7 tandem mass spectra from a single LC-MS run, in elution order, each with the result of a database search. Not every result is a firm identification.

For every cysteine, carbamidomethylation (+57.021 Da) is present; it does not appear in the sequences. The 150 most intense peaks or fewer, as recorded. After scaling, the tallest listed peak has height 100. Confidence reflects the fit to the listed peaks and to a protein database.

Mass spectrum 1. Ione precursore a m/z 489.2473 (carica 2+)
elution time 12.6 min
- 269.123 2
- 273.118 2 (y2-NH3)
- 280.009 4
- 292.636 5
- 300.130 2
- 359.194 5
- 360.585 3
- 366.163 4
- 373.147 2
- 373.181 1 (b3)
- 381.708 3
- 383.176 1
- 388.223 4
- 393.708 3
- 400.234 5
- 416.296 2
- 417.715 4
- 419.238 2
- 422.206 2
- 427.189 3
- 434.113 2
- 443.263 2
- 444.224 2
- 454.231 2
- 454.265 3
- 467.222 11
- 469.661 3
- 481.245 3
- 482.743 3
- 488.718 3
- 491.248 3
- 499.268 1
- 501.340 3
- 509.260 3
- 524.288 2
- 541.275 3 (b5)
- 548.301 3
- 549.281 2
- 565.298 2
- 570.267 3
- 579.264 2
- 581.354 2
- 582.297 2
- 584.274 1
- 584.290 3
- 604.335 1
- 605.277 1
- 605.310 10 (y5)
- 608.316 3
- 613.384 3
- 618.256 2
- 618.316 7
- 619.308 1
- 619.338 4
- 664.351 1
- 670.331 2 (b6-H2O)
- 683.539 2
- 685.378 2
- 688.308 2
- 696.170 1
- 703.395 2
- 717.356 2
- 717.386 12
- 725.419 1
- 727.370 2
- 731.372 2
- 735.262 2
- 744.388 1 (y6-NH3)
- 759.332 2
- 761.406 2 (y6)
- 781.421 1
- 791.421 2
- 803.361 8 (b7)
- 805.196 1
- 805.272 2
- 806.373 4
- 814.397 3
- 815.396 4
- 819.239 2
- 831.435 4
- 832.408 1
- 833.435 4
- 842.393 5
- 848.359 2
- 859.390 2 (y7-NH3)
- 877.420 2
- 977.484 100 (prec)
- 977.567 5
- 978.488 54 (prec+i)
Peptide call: TDRPAFDR
Estimated probability: 0.35
Other possibilities: none of these (0.65)

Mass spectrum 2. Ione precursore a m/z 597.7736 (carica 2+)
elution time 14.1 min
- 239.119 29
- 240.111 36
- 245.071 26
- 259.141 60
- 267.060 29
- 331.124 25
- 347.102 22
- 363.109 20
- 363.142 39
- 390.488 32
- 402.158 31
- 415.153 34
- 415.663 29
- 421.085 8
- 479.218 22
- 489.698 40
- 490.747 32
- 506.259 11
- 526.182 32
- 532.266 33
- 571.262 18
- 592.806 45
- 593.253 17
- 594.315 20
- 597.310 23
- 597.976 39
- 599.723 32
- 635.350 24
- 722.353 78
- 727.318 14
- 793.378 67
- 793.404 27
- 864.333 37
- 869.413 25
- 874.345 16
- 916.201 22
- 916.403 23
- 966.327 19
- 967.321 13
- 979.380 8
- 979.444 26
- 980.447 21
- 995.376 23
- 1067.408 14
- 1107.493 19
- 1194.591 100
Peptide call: not identified

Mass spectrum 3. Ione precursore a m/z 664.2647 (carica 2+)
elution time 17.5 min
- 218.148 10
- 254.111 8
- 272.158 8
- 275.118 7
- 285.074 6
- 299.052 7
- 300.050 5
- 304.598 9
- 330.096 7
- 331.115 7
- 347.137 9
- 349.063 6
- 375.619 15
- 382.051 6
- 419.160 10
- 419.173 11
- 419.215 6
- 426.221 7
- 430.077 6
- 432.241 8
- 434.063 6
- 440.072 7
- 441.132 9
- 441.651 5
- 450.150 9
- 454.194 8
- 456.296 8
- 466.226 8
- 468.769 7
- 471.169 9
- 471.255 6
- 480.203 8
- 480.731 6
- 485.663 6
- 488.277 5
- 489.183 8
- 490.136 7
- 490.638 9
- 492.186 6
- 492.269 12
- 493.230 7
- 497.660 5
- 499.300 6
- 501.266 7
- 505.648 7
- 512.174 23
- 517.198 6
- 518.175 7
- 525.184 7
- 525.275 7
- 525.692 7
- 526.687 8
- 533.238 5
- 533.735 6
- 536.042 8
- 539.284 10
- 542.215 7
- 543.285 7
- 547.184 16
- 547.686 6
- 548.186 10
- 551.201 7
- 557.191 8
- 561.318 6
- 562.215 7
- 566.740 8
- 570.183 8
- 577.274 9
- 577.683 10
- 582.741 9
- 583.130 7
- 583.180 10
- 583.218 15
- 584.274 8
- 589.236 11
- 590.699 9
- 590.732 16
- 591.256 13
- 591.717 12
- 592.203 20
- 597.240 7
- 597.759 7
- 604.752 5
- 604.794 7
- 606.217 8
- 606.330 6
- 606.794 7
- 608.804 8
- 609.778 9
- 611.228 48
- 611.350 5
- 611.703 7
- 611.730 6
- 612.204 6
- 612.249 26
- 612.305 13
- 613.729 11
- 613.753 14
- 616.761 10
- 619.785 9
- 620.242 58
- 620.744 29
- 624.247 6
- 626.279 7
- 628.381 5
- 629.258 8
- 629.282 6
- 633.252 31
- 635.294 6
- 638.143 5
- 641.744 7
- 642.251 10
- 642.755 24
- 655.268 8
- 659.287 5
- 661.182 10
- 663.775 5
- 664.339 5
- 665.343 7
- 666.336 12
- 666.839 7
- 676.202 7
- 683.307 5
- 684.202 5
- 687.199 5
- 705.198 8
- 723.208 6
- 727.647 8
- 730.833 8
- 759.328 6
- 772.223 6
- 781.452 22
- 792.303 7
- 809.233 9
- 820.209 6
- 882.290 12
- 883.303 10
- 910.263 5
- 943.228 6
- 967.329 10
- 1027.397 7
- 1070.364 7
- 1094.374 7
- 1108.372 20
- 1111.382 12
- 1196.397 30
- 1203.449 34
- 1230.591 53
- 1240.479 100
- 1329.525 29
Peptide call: no peptide assigned

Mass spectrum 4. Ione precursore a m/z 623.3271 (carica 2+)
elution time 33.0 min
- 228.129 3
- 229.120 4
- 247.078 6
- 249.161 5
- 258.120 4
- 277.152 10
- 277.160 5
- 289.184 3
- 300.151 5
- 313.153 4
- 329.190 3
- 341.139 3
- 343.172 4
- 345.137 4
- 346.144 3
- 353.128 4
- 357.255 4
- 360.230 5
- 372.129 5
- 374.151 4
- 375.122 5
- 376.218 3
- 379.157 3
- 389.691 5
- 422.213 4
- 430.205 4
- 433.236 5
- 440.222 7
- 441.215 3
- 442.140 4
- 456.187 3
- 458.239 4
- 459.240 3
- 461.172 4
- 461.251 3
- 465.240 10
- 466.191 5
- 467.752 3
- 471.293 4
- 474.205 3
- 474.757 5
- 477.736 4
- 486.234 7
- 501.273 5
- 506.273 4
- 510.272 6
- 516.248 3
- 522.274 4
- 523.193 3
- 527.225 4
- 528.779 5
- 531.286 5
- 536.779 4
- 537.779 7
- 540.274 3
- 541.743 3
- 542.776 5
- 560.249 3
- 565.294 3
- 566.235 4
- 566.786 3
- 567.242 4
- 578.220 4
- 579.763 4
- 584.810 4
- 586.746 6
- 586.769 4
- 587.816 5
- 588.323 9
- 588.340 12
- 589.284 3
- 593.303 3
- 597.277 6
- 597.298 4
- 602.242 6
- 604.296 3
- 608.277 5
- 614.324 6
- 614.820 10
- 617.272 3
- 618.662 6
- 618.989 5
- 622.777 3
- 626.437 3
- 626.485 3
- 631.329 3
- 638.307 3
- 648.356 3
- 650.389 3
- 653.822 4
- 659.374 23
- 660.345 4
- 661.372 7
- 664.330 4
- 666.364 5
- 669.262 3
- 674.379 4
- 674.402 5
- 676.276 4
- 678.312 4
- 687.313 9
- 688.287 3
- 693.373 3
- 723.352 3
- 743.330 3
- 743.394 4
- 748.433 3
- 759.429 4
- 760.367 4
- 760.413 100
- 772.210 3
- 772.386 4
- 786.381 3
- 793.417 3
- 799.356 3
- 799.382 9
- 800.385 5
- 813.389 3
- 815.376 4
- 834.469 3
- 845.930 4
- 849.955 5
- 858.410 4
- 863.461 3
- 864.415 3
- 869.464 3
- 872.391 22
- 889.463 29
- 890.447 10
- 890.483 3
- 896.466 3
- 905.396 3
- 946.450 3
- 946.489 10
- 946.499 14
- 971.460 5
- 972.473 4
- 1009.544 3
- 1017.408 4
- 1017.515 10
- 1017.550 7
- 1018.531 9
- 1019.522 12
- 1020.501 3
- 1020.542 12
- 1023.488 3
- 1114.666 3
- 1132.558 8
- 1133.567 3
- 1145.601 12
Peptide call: no peptide assigned

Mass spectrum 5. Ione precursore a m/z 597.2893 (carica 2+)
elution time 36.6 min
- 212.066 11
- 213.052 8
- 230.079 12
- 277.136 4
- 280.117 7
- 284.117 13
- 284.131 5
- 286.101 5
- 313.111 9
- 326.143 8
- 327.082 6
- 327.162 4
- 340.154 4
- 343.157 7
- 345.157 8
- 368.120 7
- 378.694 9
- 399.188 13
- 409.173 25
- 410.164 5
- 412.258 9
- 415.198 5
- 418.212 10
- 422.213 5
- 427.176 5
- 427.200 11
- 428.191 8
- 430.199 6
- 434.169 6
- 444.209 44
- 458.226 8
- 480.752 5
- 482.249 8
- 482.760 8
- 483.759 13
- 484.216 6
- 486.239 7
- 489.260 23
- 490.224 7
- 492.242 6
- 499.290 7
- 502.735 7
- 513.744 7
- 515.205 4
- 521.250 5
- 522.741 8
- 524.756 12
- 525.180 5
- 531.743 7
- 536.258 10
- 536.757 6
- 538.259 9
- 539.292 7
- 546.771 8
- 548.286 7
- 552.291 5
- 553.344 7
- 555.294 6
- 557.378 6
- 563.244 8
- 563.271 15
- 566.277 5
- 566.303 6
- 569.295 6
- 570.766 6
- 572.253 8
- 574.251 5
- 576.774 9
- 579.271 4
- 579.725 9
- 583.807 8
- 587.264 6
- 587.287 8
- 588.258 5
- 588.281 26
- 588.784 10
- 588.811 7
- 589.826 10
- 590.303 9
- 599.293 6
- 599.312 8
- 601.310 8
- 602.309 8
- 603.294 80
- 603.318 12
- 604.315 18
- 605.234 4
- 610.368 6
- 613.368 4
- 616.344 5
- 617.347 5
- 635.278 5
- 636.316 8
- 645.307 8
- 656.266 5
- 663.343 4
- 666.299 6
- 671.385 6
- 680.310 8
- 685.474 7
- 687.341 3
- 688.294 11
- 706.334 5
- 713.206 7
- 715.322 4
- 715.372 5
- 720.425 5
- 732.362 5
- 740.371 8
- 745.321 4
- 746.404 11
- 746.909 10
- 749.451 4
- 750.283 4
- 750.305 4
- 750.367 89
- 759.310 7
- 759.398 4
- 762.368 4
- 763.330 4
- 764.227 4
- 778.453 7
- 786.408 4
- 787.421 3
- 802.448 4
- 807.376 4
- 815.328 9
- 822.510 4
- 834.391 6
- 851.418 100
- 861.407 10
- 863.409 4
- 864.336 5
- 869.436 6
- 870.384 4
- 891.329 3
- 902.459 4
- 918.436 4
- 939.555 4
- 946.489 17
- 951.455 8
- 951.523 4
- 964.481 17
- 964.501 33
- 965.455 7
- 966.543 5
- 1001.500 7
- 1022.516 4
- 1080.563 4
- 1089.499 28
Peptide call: unknown

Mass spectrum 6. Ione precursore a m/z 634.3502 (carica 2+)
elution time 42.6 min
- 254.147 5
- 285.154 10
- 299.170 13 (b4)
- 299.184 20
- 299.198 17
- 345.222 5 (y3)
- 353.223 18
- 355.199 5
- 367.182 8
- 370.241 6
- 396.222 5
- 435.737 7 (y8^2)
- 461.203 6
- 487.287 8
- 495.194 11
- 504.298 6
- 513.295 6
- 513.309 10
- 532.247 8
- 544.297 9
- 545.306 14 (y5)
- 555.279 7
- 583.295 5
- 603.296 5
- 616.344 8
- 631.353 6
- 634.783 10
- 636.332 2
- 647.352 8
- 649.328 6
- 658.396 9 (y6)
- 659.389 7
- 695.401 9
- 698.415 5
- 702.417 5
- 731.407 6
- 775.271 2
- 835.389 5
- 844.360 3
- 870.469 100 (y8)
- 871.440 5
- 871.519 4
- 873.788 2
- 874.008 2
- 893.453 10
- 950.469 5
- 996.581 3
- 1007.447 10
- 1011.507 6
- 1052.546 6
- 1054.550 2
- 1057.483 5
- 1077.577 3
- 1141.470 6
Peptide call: AGGLVPDIAEGLR
Estimated probability: 0.80
Other possibilities: none of these (0.20)

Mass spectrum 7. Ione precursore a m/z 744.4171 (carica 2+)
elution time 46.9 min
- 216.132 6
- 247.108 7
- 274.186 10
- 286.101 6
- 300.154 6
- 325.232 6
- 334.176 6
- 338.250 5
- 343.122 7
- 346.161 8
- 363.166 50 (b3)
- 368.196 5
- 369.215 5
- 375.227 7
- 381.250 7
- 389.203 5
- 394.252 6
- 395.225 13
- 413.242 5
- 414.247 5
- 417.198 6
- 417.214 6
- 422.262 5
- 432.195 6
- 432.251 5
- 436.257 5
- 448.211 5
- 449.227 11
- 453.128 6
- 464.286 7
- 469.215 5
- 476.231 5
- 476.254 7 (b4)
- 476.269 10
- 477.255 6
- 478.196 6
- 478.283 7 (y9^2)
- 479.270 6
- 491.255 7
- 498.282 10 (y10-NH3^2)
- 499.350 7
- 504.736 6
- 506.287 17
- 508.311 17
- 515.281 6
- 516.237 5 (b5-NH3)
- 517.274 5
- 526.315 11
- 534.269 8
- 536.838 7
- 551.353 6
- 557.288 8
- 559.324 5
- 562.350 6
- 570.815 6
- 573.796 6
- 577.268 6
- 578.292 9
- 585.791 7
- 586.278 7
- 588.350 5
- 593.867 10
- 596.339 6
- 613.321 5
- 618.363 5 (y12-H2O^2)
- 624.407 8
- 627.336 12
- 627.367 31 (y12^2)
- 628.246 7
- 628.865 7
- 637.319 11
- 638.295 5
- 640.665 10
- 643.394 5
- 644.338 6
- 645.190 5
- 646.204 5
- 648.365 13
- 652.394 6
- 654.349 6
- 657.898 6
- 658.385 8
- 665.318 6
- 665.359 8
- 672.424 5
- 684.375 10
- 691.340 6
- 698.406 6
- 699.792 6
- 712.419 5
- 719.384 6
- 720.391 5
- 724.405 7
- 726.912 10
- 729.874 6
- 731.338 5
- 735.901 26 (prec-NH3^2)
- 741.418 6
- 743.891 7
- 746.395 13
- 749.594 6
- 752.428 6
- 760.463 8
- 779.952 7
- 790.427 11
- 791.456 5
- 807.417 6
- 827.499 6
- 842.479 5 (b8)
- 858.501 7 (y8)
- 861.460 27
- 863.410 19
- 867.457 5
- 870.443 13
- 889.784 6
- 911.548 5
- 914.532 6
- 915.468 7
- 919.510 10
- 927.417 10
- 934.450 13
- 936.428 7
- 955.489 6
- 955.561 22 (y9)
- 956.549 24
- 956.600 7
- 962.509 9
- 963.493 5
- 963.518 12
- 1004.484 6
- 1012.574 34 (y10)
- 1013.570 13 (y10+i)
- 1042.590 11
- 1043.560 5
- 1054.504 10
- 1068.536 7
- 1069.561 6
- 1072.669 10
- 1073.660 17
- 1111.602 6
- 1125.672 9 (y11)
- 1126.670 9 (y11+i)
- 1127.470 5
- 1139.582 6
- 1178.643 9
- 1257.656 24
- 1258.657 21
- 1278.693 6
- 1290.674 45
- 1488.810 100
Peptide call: SFQLGPIVGVDVTR
Estimated probability: 0.60
Other possibilities: none of these (0.40)

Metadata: Sample: Caulobacter vibrioides NA1000. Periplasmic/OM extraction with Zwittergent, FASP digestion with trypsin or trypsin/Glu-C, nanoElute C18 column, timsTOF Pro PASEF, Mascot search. Sample details: strain: NA1000; medium: PYE. Proteolysis: trypsin. What were the spectra measured on? timsTOF Pro.